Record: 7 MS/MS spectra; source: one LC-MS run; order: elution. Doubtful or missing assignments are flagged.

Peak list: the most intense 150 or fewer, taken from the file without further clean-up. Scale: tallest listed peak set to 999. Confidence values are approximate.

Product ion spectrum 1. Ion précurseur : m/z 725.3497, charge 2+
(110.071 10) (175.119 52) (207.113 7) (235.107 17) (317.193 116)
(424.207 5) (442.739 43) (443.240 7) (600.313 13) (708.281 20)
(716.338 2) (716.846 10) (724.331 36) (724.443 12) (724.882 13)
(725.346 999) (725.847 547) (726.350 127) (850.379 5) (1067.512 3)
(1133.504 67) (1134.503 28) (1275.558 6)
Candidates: {"AYMAEQRPADAAR": 0.90}
Mods: none
Intensity explained: 95%
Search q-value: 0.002
Measured neutral mass: 1448.685 Da
Peak assignments: y1 (175.119), y3 (317.193), y6 (600.313), y8++ (442.739), b2 (235.107), b7 (850.379), b10 (1133.504), a2 (207.113), precursor-H2O++ (716.338), precursor++ (725.346), y8++ isotope (443.240), precursor++ isotope (725.847), precursor++ 2nd isotope (726.350), b10 isotope (1134.503)

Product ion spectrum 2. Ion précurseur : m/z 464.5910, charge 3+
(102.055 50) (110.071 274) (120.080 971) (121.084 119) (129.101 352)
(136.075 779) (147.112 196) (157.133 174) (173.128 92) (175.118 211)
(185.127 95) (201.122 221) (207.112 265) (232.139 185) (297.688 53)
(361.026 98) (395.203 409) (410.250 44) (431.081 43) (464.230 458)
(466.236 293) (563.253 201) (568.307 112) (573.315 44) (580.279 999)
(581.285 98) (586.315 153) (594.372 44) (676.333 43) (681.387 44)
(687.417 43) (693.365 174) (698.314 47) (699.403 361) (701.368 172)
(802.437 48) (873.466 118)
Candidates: {"KNIETLLNAYGR": 0.99}
Mods: none
Intensity explained: 51%
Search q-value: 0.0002
Measured neutral mass: 1390.751 Da
Peak assignments: y1 (175.118), y2 (232.139), y3 (395.203), y4 (466.236), y5 (580.279), y6 (693.365), b5 (586.315), b6 (699.403), y5-NH3 (563.253), y6-NH3 (676.333), b5-H2O (568.307), b6-H2O (681.387), immonium E (102.055), immonium Y (136.075), y5 isotope (581.285)
Looks chimeric with: GRPVYQVAIADAAEIKR, charge 4, m/z 465.01; its peaks: b4 (410.250), b5 (573.315), b6 (701.368), y7 (802.437)

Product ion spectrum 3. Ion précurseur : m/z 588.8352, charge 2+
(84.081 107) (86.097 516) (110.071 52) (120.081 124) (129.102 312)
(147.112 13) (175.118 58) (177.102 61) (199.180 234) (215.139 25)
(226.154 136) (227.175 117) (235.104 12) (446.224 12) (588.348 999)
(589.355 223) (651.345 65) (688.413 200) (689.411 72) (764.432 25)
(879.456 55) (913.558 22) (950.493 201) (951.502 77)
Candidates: {"LLADIYELAR": 0.99}
Mods: none
Intensity explained: 36%
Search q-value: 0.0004
Measured neutral mass: 1175.656 Da
Peak assignments: y1 (175.118), y5 (651.345), y6 (764.432), y7 (879.456), y8 (950.493), b2 (227.175), a2 (199.180), immonium L/I (86.097), y8 isotope (951.502)

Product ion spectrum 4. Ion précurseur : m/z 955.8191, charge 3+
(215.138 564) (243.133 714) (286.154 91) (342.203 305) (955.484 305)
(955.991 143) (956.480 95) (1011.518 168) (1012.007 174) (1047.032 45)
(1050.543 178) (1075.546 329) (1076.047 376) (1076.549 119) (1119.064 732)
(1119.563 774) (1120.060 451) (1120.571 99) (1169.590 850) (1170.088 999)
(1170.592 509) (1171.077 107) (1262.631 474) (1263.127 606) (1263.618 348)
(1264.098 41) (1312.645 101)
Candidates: {"EIVWTSGATESDNLALKGVAHFYQTK": 0.45, "EIVWTSGATESDNLAIKGVAHFYQTK": 0.45}
The I/L forms fit the peaks equally well.
Measured neutral mass: 2864.435 Da
Peak assignments, assuming the first: y9 (1050.543), y18++ (1011.518), y19++ (1047.032), y20++ (1075.546), y21++ (1119.064), y22++ (1169.590), y23++ (1262.631), b2 (243.133), b3 (342.203), a2 (215.138), VW internal (286.154), y20++ isotope (1076.047), y20++ 2nd isotope (1076.549), y21++ isotope (1119.563), y21++ 2nd isotope (1120.060), y21++ 3rd isotope (1120.571), y22++ isotope (1170.088), y22++ 2nd isotope (1170.592), y23++ isotope (1263.127)

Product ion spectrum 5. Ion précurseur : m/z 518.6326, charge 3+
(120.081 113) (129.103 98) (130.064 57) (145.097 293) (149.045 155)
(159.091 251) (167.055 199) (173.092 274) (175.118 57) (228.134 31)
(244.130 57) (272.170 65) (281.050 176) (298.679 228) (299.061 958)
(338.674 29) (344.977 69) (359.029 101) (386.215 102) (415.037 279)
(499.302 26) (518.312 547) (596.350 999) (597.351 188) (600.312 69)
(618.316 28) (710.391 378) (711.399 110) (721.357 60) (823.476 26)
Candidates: {"TAAFGIGLLNPINPR": 0.50, "TAAFGIGLLNPLNPR": 0.50}
The I/L forms fit the peaks equally well.
Measured neutral mass: 1552.876 Da
Peak assignments, assuming the first: y1 (175.118), y2 (272.170), y3 (386.215), y4 (499.302), y5 (596.350), y5++ (298.679), y6 (710.391), y7 (823.476), b2 (173.092), b3 (244.130), b7 (618.316), b7-H2O (600.312), a2 (145.097), LN internal (228.134), immonium F (120.081), y5 isotope (597.351), y6 isotope (711.399)

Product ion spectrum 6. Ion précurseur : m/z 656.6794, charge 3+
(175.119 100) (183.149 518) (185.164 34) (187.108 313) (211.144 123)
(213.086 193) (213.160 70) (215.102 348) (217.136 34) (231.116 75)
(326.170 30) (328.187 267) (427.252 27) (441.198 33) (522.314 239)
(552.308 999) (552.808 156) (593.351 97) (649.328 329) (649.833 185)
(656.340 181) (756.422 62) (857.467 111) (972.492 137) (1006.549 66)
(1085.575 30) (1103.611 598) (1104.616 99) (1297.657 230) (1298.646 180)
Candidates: {"DVIVMLPDIDTYAPHIR": 0.99}
Mods: none
Intensity explained: 61%
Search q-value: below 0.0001
Measured neutral mass: 1967.016 Da
Peak assignments: y1 (175.119), y4 (522.314), y5 (593.351), y6 (756.422), y7 (857.467), y8 (972.492), y9 (1085.575), y11 (1297.657), y11++ (649.328), b2 (215.102), b3 (328.187), b4 (427.252), a2 (187.108), LP-CO internal (183.149), VI-CO internal (185.164), LP internal (211.144), PD internal (213.086), VI internal (213.160), VM internal (231.116), LPD internal (326.170), PDID internal (441.198), y11++ isotope (649.833)

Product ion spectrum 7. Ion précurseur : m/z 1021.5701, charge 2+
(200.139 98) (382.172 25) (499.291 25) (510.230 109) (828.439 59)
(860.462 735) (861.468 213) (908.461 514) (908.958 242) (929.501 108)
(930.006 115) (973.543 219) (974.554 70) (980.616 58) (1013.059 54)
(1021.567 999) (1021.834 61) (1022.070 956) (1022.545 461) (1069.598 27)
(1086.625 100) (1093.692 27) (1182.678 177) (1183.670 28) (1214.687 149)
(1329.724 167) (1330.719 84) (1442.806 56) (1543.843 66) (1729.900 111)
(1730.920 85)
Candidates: {"LAKGETLDQLLPEAFAVAR": 0.50, "LAKGETLDQILPEAFAVAR": 0.50}
The I/L forms fit the peaks equally well.
Measured neutral mass: 2041.126 Da
Peak assignments, assuming the first: y8 (860.462), y9 (973.543), y10 (1086.625), y11 (1214.687), y12 (1329.724), y13 (1442.806), y14 (1543.843), y16 (1729.900), y17++ (929.501), b5 (499.291), b8 (828.439), b10 (1069.598), b11 (1182.678), precursor-NH3++ (1013.059), precursor++ (1021.567), AK internal (200.139), y8 isotope (861.468), y17++ isotope (930.006), y9 isotope (974.554), precursor++ isotope (1022.070), y12 isotope (1330.719)

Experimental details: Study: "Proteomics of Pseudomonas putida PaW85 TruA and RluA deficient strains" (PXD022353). The sample was taken from Pseudomonas putida KT2440. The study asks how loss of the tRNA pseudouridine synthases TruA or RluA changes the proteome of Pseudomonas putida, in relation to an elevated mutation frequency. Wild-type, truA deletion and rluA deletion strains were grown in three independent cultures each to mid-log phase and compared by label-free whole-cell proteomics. Sample details: strain: PaW85 (KT2440 isogenic); material: whole cells; genotype: wild type; medium: M9 glucose + casamino acids; time: mid-log phase. The digest was prepared with trypsin. Acquired on LTQ Orbitrap XL.